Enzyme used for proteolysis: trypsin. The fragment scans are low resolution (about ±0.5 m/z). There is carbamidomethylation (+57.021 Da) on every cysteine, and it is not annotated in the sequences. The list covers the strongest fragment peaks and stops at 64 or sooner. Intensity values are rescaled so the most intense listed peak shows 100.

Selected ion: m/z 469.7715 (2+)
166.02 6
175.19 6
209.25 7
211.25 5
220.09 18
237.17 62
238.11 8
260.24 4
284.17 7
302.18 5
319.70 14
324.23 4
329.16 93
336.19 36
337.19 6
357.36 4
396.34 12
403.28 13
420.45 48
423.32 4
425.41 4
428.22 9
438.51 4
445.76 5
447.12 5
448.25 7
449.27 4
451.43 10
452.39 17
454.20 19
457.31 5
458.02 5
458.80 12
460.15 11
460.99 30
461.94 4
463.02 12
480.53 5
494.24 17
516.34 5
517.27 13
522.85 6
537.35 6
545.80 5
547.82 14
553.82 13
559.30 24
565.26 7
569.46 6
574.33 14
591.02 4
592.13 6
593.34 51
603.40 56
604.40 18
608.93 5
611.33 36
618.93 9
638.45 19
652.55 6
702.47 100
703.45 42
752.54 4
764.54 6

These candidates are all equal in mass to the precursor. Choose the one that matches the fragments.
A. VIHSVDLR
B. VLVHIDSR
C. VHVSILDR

C: VHVSILDR. Number of matched b and y ions: 4 for A, 4 for B and 11 for C.

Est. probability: 0.99
Marked peaks: 175.19 (y1) | 209.25 (a2) | 237.17 (b2) | 302.18 (y5(2+)) | 336.19 (b3) | 403.28 (y3) | 420.45 (y7(2+)) | 423.32 (b4) | 460.99 (prec-H2O(2+)) | 516.34 (y4) | 603.40 (y5) | 604.40 (y5 M+1) | 702.47 (y6) | 703.45 (y6 M+1) | 764.54 (b7)